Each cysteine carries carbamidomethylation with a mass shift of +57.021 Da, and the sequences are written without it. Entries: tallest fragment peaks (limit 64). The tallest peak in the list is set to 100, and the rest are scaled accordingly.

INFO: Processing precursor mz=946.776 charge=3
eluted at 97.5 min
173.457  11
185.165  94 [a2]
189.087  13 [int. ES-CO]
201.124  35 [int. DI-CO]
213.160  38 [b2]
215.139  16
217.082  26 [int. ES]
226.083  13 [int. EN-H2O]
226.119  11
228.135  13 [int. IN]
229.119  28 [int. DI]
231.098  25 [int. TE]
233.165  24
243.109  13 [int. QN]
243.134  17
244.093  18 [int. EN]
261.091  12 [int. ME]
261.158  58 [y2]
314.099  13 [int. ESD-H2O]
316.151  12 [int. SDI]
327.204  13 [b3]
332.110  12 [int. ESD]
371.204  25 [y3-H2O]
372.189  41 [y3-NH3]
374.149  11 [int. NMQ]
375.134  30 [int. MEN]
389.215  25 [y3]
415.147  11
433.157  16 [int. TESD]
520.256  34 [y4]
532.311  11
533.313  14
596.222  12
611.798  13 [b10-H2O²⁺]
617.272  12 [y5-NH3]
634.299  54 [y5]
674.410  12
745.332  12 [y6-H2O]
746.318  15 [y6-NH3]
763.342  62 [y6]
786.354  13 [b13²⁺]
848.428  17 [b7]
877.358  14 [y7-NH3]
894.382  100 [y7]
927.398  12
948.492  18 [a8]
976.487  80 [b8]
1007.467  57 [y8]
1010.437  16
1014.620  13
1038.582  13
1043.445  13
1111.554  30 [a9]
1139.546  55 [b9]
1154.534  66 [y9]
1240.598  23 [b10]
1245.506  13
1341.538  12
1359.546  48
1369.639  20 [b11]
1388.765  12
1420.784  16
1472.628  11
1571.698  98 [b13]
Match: VINSDRYQYTESDIFLMENMQNK
How sure: high, 99%
PTMs: none; Chemical formula: C122H188N32O42S2; Calculated mass: 2837.3000 Da; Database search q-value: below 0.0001; Protein: Nicotinate phosphoribosyltransferase (pncB, D5RBZ8); Protein's organism: Fusobacterium nucleatum; Neutral mass: 2837.306 Da

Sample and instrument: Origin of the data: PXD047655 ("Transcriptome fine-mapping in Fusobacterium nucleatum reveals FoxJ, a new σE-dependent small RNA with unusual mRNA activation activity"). Source species: Fusobacterium nucleatum subsp. nucleatum ATCC 23726. Recorded for this sample: strain: ATCC 23726; material: cells; genome: NZ_CP028109.1. The proteins underwent trypsin digestion. These are HCD spectra acquired on Orbitrap Fusion.